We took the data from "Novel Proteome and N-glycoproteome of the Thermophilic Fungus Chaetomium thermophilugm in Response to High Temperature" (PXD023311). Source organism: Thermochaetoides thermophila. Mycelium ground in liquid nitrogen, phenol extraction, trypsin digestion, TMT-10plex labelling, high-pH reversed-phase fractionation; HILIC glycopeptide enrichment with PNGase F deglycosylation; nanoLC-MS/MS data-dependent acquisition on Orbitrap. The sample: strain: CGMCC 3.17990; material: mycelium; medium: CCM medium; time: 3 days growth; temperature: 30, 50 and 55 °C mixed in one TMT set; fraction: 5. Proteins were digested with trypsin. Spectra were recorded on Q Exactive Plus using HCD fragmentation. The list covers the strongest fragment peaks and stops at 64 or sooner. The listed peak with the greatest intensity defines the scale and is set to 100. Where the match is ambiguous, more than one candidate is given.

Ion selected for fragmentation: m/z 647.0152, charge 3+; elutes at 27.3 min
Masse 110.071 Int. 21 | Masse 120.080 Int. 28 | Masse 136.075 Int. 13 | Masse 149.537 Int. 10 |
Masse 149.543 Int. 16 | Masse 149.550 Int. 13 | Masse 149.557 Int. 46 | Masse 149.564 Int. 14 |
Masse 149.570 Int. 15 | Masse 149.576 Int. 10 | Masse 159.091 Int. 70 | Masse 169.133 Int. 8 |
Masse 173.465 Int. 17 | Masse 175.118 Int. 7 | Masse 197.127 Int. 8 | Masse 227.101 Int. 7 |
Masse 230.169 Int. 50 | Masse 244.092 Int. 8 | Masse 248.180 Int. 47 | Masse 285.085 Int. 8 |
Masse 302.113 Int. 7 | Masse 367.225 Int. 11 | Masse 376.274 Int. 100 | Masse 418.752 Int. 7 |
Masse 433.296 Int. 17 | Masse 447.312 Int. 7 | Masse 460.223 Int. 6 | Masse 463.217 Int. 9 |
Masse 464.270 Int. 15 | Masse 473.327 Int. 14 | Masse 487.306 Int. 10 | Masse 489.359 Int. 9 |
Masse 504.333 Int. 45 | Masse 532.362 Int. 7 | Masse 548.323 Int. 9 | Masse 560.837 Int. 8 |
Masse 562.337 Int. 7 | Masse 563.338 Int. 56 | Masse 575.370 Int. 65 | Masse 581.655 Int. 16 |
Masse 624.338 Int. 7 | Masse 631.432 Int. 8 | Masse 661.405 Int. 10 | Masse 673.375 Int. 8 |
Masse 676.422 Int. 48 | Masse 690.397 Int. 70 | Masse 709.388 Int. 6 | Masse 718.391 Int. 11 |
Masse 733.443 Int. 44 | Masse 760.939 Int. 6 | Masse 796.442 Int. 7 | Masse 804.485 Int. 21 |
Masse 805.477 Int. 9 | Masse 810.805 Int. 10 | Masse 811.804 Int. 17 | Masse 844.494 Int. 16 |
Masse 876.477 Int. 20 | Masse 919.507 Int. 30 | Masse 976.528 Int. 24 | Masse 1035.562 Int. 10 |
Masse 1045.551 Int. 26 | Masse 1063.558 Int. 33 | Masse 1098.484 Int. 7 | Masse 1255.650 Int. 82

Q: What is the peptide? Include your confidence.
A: [TMT6plex]-SFVLGAN[Deamidated]GSWDAQK[TMT6plex]
Probability: 99%

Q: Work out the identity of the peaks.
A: 376.274 = y1; 504.333 = y2; 575.370 = y3; 690.397 = y4; 876.477 = y5; 464.270 = b2; 563.338 = b3; 676.422 = b4; 733.443 = b5; 804.485 = b6; 919.507 = b7; 976.528 = b8; 1063.558 = b9; 487.306 = y2-NH3; 673.375 = y4-NH3; 1045.551 = b9-H2O; 1035.562 = a9; 244.092 = internal-GAN[Deamidated]; 302.113 = internal-WD; 120.080 = immonium F; 159.091 = immonium W; 230.169 = whole tag

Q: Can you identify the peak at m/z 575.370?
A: Assignment for m/z 575.370: y3, i.e. the last 3 residues (AQK), charge 1+.